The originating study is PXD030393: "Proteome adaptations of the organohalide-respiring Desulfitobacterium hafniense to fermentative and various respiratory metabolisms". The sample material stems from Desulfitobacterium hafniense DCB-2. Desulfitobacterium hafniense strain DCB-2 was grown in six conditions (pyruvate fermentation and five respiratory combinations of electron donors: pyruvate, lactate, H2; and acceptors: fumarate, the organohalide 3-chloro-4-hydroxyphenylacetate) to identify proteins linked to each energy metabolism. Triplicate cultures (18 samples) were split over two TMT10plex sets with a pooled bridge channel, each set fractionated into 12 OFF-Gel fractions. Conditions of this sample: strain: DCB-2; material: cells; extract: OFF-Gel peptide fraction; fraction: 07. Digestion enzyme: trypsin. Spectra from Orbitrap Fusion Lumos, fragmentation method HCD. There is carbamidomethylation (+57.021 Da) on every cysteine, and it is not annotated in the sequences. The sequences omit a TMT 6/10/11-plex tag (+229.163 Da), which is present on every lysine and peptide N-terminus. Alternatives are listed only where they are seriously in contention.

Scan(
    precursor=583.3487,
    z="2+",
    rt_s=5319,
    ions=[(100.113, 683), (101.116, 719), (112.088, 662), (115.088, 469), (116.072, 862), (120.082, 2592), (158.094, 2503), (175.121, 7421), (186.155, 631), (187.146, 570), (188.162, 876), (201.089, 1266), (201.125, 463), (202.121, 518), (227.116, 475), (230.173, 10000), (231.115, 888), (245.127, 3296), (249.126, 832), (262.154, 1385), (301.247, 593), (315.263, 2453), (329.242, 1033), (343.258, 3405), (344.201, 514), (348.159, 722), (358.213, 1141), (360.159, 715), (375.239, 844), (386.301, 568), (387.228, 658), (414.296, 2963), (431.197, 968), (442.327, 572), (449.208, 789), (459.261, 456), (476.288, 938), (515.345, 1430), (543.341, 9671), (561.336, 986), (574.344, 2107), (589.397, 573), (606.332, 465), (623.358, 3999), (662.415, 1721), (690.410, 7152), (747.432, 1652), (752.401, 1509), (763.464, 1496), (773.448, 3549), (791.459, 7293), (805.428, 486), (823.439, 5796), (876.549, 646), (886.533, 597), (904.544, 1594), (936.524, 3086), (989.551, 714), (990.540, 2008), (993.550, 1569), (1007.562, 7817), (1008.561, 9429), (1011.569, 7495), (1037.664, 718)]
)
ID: LAEFTLSR (prob. 99%)
Modifications: only the fixed ones
Calculated mass: 1164.6706 Da
Mass error: +10.5 ppm
Intensity explained: 67%
Protein's organism: Desulfitobacterium hafniense
Measured neutral mass: 1164.683 Da
Annotation:
112.09  R-NH3 immonium
120.08  F immonium
158.09  y1-NH3
175.12  y1
201.09  int. AE
201.13  int. LS
230.17  tag ion
231.12  int. FT-H2O
245.13  y2-NH3
249.13  int. FT
262.15  y2
315.26  a1
343.26  b1
348.16  int. AEF
358.21  y3-NH3
375.24  y3
386.30  a2
414.30  b2
449.21  int. AEFT
459.26  y4-NH3
476.29  y4
515.35  a3
543.34  b3
574.34  parent-H2O^2
606.33  y5-NH3
623.36  y5
662.42  a4
690.41  b4
752.40  y6
763.46  a5
773.45  b5-H2O
791.46  b5
805.43  y7-H2O
823.44  y7
876.55  a6
886.53  b6-H2O
904.54  b6